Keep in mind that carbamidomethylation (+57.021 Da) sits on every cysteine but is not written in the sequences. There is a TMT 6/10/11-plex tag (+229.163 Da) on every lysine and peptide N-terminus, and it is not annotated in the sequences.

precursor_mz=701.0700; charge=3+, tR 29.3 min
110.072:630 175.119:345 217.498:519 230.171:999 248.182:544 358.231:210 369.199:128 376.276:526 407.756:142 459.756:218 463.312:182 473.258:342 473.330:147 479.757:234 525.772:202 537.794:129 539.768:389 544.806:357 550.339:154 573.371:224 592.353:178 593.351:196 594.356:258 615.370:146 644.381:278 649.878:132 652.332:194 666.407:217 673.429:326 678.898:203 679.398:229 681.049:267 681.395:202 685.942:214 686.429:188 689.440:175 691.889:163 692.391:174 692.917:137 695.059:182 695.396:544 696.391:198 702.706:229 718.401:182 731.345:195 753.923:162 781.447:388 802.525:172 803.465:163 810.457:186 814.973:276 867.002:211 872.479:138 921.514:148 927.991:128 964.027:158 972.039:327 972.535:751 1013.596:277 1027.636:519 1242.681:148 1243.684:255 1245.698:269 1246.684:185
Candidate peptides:
- QDEEKPLHALLHGR, 99%
Modified residues: only the fixed ones | Molecular formula: C87[13C]8H155N25[15N]2O26 | Calculated mass: 2100.1846 Da | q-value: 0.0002 | Protein: Insulin-like growth factor-binding protein 5 (Igfbp5, P24594) | Protein's organism: Rattus norvegicus
Peak labels: 110.07 -> imm(H); 175.12 -> y(1); 230.17 -> tag ion; 358.23 -> b(1); 369.20 -> y(3); 473.26 -> b(2); 544.81 -> b(5) 2+; 649.88 -> b(7) 2+; 666.41 -> y(6); 685.94 -> y(10) 2+; 695.06 -> precursor-H2O 3+; 695.40 -> precursor-NH3 3+; 718.40 -> b(8) 2+; 731.35 -> b(4); 753.92 -> b(9) 2+; 803.47 -> y(7); 810.46 -> b(10) 2+; 814.97 -> y(12) 2+; 867.00 -> b(11) 2+; 872.48 -> y(13) 2+; 964.03 -> b(13) 2+; 1013.60 -> y(9)

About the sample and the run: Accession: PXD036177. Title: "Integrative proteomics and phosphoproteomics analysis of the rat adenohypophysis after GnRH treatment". Derived from Rattus norvegicus. Recorded for this sample: material: adenohypophysis; multiplexed conditions: negative control and GnRH (gonadorelin) treated. Digestion was done with trypsin. Instrument used: Q Exactive HF. Fragmentation used: HCD.